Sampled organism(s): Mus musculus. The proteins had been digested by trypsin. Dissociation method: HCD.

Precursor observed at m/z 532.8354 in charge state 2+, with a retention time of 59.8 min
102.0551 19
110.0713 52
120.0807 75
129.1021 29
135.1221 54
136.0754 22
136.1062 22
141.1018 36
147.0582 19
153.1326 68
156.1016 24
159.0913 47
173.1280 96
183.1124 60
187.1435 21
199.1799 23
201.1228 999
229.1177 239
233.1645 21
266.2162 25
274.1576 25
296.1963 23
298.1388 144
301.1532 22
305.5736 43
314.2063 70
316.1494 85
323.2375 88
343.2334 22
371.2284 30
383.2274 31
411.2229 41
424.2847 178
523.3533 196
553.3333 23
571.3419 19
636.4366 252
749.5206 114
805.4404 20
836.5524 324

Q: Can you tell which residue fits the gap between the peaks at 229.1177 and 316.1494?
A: The distance between the peaks is 87.0317, which fits the residue mass of serine (S), 87.0320.

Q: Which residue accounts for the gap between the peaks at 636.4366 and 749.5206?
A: The gap comes to 113.0840. The residue that fits is leucine or isoleucine (L/I), residue mass 113.0841.

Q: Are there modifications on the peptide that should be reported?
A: Yes, modified as follows: a heavy SILAC label on K10.

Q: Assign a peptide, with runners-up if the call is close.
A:
1. DLSLIVTGLK[Label:13C(6)], confident

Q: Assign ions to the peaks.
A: 135.1221 = y1-H2O | 136.1062 = y1-NH3 | 153.1326 = y1 | 201.1228 = a2 | 229.1177 = b2 | 266.2162 = y2 | 296.1963 = internal LSL-H2O | 298.1388 = b3-H2O | 314.2063 = internal LSL | 316.1494 = b3 | 323.2375 = y3 | 371.2284 = internal IVTG | 411.2229 = b4-H2O | 424.2847 = y4 | 523.3533 = y5 | 636.4366 = y6 | 749.5206 = y7 | 836.5524 = y8

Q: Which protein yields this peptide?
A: Titin (Ttn, A2ASS6), residues 20644 to 20653.

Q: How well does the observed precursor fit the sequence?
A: Error in ppm: -2.1 (calculated m/z 532.8365).

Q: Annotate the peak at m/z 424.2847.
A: The peak at m/z 424.2847 comes from y4, that is, the last 4 residues (TGLK), charge 1+.

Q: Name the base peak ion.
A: mz=201.1228; ion=a2; description=the first 2 residues (DL), charge 1+, minus CO